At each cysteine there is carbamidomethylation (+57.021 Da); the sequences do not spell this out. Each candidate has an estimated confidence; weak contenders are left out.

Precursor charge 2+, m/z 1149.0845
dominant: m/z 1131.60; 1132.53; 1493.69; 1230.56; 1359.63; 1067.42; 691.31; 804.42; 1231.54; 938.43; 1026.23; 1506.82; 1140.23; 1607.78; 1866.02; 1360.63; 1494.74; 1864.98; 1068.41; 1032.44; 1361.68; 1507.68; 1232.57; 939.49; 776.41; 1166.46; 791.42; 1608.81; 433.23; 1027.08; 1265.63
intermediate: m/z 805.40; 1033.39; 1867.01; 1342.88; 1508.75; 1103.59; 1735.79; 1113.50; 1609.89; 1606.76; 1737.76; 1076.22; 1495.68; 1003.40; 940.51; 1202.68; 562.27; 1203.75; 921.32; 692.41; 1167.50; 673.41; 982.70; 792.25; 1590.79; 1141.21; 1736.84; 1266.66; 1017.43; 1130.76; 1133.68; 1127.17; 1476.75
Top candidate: FVSSNRLPMVVEFTQESAQK (confident)
Mods: none | Monoisotopic mass: 2296.1522 Da | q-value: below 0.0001 | Observed mass: 2296.154 Da
Peak labels: y4 (433.23), y5 (562.27), y7 (791.42), y8 (938.43), y9 (1067.42), y10 (1166.46), y11 (1265.63), y13 (1493.69), y14 (1606.76), y17²⁺ (982.70), y18²⁺ (1026.23), b6 (691.31), b7 (804.42), b9 (1032.44), b10 (1131.60), b11 (1230.56), b12 (1359.63), b13 (1506.82), b14 (1607.78), b15 (1735.79), b16 (1864.98), y8-NH3 (921.32), y13-NH3 (1476.75), b10-H2O (1113.50), b14-NH3 (1590.79), a7 (776.41), a10 (1103.59), a11 (1202.68), b6-H2O or y6-NH3 (673.41), precursor-H2O²⁺ (1140.23), b6 13C (692.41), y7 13C (792.25), b7 13C (805.40), y8 13C (939.49), b9 13C (1033.39), y9 13C (1068.41), b10 13C (1132.53), y10 13C (1167.50), b11 13C (1231.54), y11 13C (1266.66), b12 13C (1360.63), y13 13C (1494.74), b13 13C (1507.68), b14 13C (1608.81), b15 13C (1736.84), b16 13C (1866.02)

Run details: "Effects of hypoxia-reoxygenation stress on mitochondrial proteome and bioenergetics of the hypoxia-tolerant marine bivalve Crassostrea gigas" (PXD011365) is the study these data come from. The origin of the sample is Magallana gigas. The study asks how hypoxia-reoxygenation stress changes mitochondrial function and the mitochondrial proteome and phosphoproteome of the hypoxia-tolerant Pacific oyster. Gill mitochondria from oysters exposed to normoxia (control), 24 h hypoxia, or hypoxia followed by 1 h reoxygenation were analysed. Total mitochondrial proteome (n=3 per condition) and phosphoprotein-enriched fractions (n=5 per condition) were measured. Experimental condition: material: gill mitochondria; extract: phosphoprotein-enriched mitochondrial proteins. Protease for the digest: trypsin. Fragment tolerance: 0.5 m/z.